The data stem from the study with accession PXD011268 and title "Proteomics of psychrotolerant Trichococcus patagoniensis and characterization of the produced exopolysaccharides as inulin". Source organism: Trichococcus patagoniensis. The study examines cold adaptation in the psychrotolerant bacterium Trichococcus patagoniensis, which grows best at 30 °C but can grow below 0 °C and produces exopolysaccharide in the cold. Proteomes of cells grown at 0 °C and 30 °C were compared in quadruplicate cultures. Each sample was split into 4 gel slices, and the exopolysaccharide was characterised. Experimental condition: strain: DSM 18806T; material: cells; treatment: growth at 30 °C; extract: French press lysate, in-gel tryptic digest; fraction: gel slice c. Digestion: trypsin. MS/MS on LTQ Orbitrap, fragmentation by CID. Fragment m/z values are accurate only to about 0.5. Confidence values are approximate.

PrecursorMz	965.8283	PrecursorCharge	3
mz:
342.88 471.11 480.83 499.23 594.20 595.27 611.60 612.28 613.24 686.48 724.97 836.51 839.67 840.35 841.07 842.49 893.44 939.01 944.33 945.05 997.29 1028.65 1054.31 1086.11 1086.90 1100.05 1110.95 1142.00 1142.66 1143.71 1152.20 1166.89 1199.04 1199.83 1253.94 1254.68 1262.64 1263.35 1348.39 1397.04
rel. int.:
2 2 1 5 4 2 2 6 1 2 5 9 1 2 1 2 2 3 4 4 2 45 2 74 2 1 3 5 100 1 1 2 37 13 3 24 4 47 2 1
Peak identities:
944.33  y_16^2+
1028.65  y_18^2+ +PA
1086.11  y_19^2+ +D
1142.66  y_20^2+ +I
1199.04  y_21^2+ +I
1263.35  y_22^2+ +Q
842.49  y_22^3+
499.23  b_5
612.28  b_6 +I
840.35  b_8 +ID
1253.94  y_22-H2O^2+
836.51  y_22-H2O^3+
594.20  b_6-H2O
613.24  b_6 isotope
Proposed sequence: LSGIQIIDPADYAELDEM(ox)VASFVARR (confidence 90%)
Chemical formula: C127H203N33O42S | Monoisotopic mass: 2894.4484 Da | Precursor mass error: +5.1 ppm | Intensity explained: 79% | Cleavages seen: 6 of 25 | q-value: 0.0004 | From protein: Phosphate acetyltransferase (C8U37_12332, A0A2T5IBR3) | Protein positions: 100-125 | Neutral mass: 2894.463 Da